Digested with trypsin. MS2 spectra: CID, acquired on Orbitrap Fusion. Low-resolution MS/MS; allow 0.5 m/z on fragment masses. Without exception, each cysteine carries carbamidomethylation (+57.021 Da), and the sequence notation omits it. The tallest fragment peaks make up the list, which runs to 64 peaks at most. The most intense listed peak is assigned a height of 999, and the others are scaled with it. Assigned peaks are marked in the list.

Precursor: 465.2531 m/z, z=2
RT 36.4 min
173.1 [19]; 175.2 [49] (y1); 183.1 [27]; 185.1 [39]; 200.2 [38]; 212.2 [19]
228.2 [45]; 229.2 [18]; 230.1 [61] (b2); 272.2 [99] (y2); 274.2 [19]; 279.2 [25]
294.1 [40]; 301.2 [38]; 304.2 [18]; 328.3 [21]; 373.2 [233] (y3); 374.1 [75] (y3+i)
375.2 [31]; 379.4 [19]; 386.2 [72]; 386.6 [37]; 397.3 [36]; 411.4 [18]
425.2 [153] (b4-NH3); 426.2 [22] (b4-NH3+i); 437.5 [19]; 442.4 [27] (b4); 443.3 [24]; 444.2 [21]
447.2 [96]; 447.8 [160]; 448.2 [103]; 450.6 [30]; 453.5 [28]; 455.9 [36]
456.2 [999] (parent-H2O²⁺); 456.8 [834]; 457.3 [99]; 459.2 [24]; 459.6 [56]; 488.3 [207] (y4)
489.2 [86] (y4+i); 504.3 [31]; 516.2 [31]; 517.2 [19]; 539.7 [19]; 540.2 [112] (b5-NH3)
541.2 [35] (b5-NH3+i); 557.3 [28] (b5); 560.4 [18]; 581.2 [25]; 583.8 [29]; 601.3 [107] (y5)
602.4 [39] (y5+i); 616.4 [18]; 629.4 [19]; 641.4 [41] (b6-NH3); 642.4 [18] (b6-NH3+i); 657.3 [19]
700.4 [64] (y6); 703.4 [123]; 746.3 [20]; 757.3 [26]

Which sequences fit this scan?
QTVLDTPR [0.99]

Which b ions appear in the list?
b2, b4 and b5.

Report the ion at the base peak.
The ion parent-H2O²⁺ accounts for m/z 456.2: the whole peptide after loss of water.

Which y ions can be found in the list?
y1, y2, y3, y4, y5 and y6.